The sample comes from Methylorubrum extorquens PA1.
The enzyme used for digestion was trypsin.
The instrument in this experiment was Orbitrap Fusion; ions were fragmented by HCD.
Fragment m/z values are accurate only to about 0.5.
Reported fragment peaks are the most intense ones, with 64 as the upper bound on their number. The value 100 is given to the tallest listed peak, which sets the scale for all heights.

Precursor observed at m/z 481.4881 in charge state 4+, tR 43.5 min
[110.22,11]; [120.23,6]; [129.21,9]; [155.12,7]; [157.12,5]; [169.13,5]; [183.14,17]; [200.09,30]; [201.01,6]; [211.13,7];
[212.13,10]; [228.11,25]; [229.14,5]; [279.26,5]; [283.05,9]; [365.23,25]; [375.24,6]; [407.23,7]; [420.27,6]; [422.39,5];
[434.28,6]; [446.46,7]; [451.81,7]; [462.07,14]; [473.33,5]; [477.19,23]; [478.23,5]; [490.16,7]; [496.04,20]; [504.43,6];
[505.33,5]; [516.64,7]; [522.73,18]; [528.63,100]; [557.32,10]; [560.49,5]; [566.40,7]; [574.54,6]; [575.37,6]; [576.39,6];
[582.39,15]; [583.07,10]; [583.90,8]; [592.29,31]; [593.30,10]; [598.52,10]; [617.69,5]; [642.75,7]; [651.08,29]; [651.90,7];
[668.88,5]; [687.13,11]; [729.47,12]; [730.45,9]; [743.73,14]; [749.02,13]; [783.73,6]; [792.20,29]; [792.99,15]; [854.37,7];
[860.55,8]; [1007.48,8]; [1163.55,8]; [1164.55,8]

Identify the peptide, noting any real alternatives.
INIPNAHGVFMHDTNSR (0.99)

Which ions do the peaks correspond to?
- H immonium, 110.22
- F immonium, 120.23
- y1-H2O, 157.12
- a2, 200.09
- b2-NH3, 211.13
- b2, 228.11
- y6^2, 365.23
- b4-H2O, 420.27
- y4, 477.19
- y4+i, 478.23
- y13^3 or y8-NH3^2, 496.04
- y8^2, 504.43
- y14^3, 528.63
- y10^2, 582.39
- y5, 592.29
- y5+i, 593.30
- y11^2, 651.08
- y6, 729.47
- y13^2, 743.73
- y14^2, 792.20
- y7, 860.55
- y8, 1007.48
- y10, 1163.55